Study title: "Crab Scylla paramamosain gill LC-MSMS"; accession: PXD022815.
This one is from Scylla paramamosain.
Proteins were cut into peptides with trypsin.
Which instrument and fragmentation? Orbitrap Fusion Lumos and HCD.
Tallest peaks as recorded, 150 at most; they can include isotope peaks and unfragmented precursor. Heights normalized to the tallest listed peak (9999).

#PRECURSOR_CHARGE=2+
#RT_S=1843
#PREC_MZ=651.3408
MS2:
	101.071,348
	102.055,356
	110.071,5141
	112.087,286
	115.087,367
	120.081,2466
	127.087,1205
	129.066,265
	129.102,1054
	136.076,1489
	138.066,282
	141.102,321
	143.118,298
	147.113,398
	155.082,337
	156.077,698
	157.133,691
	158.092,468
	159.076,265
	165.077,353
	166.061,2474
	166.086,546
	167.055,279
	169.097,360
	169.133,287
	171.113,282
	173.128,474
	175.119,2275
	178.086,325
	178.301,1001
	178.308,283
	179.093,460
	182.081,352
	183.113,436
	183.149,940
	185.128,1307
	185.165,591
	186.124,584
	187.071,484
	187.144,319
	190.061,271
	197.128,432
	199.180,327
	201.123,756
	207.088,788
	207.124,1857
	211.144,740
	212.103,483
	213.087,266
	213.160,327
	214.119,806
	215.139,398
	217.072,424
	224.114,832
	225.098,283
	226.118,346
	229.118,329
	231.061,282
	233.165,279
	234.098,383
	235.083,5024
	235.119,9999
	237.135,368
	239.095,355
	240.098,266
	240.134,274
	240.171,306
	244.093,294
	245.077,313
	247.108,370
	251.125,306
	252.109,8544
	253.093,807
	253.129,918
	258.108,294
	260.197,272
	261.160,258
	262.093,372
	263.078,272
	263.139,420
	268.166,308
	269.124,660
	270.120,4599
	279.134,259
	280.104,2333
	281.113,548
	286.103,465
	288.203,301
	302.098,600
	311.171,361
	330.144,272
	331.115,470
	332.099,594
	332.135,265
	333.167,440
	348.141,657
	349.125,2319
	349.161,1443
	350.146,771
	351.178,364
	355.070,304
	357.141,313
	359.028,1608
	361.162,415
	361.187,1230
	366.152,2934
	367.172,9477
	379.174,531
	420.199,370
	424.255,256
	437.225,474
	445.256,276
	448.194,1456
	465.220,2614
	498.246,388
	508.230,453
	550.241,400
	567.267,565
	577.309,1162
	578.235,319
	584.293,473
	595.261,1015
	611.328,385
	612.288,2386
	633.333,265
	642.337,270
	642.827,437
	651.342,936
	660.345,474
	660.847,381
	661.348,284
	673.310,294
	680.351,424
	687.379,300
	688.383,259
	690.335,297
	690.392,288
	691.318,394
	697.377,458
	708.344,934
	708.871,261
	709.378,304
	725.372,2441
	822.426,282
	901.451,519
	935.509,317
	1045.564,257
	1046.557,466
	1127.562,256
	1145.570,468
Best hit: NHNVFIPIPHN (prob. 99%)
Molecular formula: C60H88N18O15
Intensity explained: 60%
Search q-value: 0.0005
Neutral mass: 1300.667 Da
Order not fixed by the main ion series: N1-H2, H10-N11
Fragment assignments:
  110.071 imm H
  120.081 imm F
  183.149 int IP-CO
  186.124 int NV-CO
  207.124 int PH-CO
  211.144 int IP
  214.119 int NV
  224.114 a2
  233.165 int FI-CO
  234.098 b2-H2O
  235.083 b2-NH3
  235.119 int PH
  252.109 b2
  253.093 y2-NH3
  261.160 int FI
  270.120 y2
  348.141 b3-H2O
  349.125 b3-NH3
  349.161 y3-H2O
  350.146 y3-NH3
  351.178 int HNV
  361.187 int NVF
  366.152 b3
  367.172 y3
  437.225 a4
  445.256 int PIPH
  448.194 b4-NH3
  465.220 b4
  498.246 int HNVF
  577.309 y5
  584.293 a5
  595.261 b5-NH3
  612.288 b5
  642.337 p-H2O²⁺
  642.827 p-NH3²⁺
  651.342 p²⁺
  690.392 y6
  697.377 a6
  708.344 b6-NH3
  725.372 b6
  822.426 b7
  935.509 b8